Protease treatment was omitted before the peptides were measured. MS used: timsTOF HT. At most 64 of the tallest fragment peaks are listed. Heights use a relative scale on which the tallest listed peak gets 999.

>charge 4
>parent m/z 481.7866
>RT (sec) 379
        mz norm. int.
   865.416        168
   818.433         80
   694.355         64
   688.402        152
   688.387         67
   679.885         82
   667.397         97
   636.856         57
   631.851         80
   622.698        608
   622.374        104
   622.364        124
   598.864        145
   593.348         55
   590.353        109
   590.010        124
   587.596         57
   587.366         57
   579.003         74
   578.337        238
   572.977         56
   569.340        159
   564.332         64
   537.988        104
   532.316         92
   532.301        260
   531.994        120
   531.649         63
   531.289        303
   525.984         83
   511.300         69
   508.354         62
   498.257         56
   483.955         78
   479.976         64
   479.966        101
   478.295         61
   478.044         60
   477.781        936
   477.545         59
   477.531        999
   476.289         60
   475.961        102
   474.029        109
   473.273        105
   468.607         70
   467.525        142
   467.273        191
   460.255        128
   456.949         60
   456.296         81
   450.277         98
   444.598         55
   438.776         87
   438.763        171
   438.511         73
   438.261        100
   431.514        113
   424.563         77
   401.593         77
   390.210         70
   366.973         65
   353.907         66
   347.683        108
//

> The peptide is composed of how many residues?
16 residues.

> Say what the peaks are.
477.531,p-NH3⁴⁺
477.781,p-NH3⁴⁺ iso1
531.289,y5
865.416,y8
688.402,b11-H2O²⁺
460.255,y4
590.010,y15³⁺
347.683,y6²⁺
532.316,b4-NH3
679.885,y12-NH3²⁺
631.851,y11²⁺
511.300,y13³⁺
688.387,y12²⁺
353.907,b8³⁺
694.355,y6

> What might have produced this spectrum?
- RVHRLLRKGNYAERVG [near certain]

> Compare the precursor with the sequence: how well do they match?
The calculated m/z comes out at 481.7830, for an error of +7.6 ppm.

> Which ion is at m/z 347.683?
The peak at m/z 347.683 belongs to y6²⁺, i.e. the last 6 residues (YAERVG), charge 2+.